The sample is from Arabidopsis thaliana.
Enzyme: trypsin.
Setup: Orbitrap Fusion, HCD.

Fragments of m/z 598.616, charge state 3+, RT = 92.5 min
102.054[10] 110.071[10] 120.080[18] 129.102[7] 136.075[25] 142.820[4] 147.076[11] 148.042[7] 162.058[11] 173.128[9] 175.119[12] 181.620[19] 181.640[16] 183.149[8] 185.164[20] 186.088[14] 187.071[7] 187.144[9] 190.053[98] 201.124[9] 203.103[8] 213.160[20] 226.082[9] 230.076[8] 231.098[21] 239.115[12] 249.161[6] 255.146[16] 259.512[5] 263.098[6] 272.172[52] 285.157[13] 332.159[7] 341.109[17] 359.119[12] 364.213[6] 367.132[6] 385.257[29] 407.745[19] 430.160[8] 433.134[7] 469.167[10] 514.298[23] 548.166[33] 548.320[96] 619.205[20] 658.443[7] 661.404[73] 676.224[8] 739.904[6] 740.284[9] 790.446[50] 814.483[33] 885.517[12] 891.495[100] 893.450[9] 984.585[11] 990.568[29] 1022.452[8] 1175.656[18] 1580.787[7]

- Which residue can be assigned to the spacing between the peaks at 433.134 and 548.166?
  The observed gap, 115.032, agrees with the residue mass of aspartate (D), 115.027.

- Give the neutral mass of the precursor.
  Neutral mass: 1792.826 Da; formula: (m/z − 1.00728) × 3.

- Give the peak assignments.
  m/z 102.054: immonium E
m/z 136.075: immonium Y
m/z 162.058: a1
m/z 173.128: int VT-28
m/z 175.119: y1
m/z 186.088: int GQ
m/z 187.071: int DA
m/z 190.053: b1
m/z 201.124: int VT
m/z 203.103: int TE-28
m/z 230.076: int ND
m/z 231.098: int TE
m/z 255.146: y2-17
m/z 272.172: y2
m/z 285.157: int GQV
m/z 341.109: int END-18
m/z 359.119: int END
m/z 385.257: y3
m/z 430.160: int ENDA
m/z 433.134: b3
m/z 548.166: b4
m/z 548.320: y4
m/z 619.205: b5
m/z 661.404: y5
m/z 676.224: b6
m/z 740.284: b7-64
m/z 790.446: y6
m/z 891.495: y7
m/z 990.568: y8

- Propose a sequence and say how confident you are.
  (ac)-M(ox)ENDAGQVTELYIPR
Confidence in the match: 99%

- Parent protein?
  Small ribosomal subunit protein eS21z (RPS21B, Q9M337), residues 1 to 15.